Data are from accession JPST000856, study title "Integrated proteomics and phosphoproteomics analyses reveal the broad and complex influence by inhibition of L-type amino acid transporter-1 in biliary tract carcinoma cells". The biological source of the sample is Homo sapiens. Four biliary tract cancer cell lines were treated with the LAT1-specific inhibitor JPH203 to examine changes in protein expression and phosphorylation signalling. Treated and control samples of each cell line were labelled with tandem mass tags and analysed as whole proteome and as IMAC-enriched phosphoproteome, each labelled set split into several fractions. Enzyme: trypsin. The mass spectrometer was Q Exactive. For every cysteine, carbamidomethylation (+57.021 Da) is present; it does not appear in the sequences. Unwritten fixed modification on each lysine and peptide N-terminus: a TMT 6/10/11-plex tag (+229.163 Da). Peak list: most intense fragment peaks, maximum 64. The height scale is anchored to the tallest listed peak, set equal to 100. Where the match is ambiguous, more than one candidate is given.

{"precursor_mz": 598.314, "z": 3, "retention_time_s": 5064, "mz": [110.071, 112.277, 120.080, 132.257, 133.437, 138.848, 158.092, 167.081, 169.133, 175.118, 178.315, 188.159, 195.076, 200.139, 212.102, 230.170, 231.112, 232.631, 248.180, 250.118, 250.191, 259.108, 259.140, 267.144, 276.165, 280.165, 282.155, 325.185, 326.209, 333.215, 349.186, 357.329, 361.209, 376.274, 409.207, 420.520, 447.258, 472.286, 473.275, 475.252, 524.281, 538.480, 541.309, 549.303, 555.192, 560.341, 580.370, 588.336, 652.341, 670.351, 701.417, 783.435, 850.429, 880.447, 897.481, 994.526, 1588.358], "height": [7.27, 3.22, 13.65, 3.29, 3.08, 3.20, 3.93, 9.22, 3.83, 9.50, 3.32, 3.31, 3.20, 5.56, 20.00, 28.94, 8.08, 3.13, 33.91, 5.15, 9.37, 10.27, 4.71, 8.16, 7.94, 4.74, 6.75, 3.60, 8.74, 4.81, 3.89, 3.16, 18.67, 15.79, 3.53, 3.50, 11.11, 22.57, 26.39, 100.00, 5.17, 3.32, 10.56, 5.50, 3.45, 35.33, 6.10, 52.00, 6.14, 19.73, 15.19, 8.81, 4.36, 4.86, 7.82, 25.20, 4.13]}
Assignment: MNLLPNIES[Phospho]PVTR, confident, 99%
Modifications: phosphorylation on S9
Theoretical neutral mass: 1791.9157 Da
Precursor neutral mass: 1791.920 Da
Order taken from the database: P5-S9, P10-V11
Marked peaks: {"b(2)": 475.252, "b(3)": 588.336, "a(3)": 560.341, "intact tag": 230.170, "y(9)-98": 994.526, "y(4)": 472.286, "int(PN)": 212.102, "y(6)-98": 670.351, "b(1)": 361.209, "b(4)": 701.417, "a(2)": 447.258, "y(5)-98": 541.309, "y(1)": 175.118, "y(7)-98": 783.435, "y(2)": 276.165, "y(8)-98": 897.481, "a(1)": 333.215, "y(2)-17": 259.140, "y(1)-17": 158.092, "int(LPN)": 325.185}